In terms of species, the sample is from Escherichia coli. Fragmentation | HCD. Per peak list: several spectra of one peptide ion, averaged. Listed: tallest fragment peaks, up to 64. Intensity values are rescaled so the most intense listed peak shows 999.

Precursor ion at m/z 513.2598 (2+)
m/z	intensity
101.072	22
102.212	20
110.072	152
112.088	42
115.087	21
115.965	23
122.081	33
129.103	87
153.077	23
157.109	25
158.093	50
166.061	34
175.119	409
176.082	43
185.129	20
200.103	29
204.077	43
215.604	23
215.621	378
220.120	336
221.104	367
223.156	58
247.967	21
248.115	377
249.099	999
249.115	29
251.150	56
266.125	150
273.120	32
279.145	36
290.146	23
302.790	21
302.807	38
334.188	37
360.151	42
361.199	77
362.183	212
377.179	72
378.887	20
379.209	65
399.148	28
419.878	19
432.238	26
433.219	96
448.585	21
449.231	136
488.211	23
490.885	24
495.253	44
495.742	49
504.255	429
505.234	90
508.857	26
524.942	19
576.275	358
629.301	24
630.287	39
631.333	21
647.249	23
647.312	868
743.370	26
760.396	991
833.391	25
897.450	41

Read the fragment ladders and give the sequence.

The precursor, m/z 513.2598 with charge state 2+, has neutral mass 1024.505 Da.

y series, C-terminal residue first, counted from water plus a proton (19.018):
y1 175.119: +156.101 = R
y2 290.146: +115.027 = D
y3 377.179: +87.033 = S
y4 505.234: +128.055 = Q
y5 576.275: +71.041 = A
y6 647.312: +71.037 = A
y7 760.396: +113.084 = L/I
y8 897.450: +137.054 = H
Delta (MH+ - last y): 128.06 = Q

For the b series, read from the N-terminus and start from a proton (1.007):
b2 266.125: +265.118 = a gap that could be H + Q
b3 379.209: +113.084 = L/I

The spectrum matches QHLAAQSDR, whose calculated mass is 1024.505 Da. Telling L from I takes more than these masses.

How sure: near certain, 99%
Annotated peaks:
m/z 249.099: b2-NH3
m/z 760.396: y7
m/z 647.312: y6
m/z 504.255: parent-H2O++
m/z 175.119: y1
m/z 248.115: b2-H2O
m/z 576.275: y5
m/z 362.183: b3-NH3
m/z 110.072: H immonium
m/z 266.125: b2
m/z 449.231: y8++
m/z 433.219: b4-NH3
m/z 505.234: y4
m/z 361.199: b3-H2O
m/z 377.179: y3
m/z 379.209: b3
m/z 223.156: int(HL-CO)
m/z 251.150: int(HL)
m/z 158.093: y1-NH3
m/z 360.151: y3-NH3
m/z 112.088: R-NH3 immonium
m/z 897.450: y8
m/z 630.287: y6-NH3
m/z 273.120: y2-NH3
m/z 249.115: b2-H2O isotope
m/z 200.103: int(AQ)
m/z 743.370: y7-NH3
m/z 432.238: b4-H2O
m/z 833.391: b8-H2O
m/z 157.109: y1-H2O
m/z 629.301: y6-H2O
m/z 290.146: y2
m/z 488.211: y4-NH3
m/z 101.072: a1
m/z 631.333: b6-H2O
m/z 185.129: int(LA)